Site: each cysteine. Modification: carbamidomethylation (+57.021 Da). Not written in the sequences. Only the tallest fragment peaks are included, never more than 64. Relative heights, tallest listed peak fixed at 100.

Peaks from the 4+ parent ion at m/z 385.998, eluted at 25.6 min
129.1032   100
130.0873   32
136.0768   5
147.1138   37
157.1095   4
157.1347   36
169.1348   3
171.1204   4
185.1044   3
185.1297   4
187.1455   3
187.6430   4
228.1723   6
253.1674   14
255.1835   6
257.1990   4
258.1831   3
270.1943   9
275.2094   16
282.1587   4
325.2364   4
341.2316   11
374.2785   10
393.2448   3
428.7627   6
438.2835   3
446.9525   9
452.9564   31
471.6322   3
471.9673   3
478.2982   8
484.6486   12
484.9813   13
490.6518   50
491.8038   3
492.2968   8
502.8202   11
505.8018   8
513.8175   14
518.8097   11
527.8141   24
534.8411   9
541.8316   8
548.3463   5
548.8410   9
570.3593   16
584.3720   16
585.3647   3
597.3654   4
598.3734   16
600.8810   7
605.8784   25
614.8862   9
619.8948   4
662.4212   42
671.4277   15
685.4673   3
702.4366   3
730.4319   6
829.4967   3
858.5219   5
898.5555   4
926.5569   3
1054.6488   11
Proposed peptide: AIRPVYRPTIVKK (high)
PTMs: none
Intensity explained: 54%
Bonds covered: 10 of 12
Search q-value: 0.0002
Source protein: 60S ribosomal protein L32 (LOC113505587, A0A7E5WVI9)
Peak identities:
129.1032   100 y1-H2O
130.0873   32 y1-NH3
136.0768   5 imm(Y)
147.1138   37 y1
157.1095   4 none
157.1347   36 a2
169.1348   3 none
171.1204   4 b3++
185.1044   3 none
185.1297   4 b2
187.1455   3 none
187.6430   4 y3++
228.1723   6 none
253.1674   14 none
255.1835   6 none
257.1990   4 y2-H2O
258.1831   3 y2-NH3
270.1943   9 none
275.2094   16 y2
282.1587   4 none
325.2364   4 none
341.2316   11 b3
374.2785   10 y3
393.2448   3 none
428.7627   6 b7++
438.2835   3 b4
446.9525   9 none
452.9564   31 y11+++
471.6322   3 none
471.9673   3 none
478.2982   8 none
484.6486   12 none
484.9813   13 none
490.6518   50 y12+++
491.8038   3 none
492.2968   8 none
502.8202   11 y8++
505.8018   8 none
513.8175   14 none
518.8097   11 b9-H2O++
527.8141   24 b9++
534.8411   9 none
541.8316   8 none
548.3463   5 none
548.8410   9 none
570.3593   16 none
584.3720   16 none
585.3647   3 none
597.3654   4 none
598.3734   16 none
600.8810   7 y10++
605.8784   25 none
614.8862   9 none
619.8948   4 none
662.4212   42 none
671.4277   15 none
685.4673   3 y6
702.4366   3 none
730.4319   6 none
829.4967   3 none
858.5219   5 none
898.5555   4 none
926.5569   3 none
1054.6488   11 none

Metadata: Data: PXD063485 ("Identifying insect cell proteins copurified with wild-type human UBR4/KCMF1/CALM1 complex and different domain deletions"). Sample origin: Trichoplusia ni. Conditions of this sample: strain: High Five cells; material: purified recombinant human UBR4/KCMF1/CALM1 complex with copurified insect proteins; extract: HisTrap affinity and size-exclusion purification. The digestion used trypsin. Fragment spectra were generated by HCD and measured on Orbitrap Exploris 480.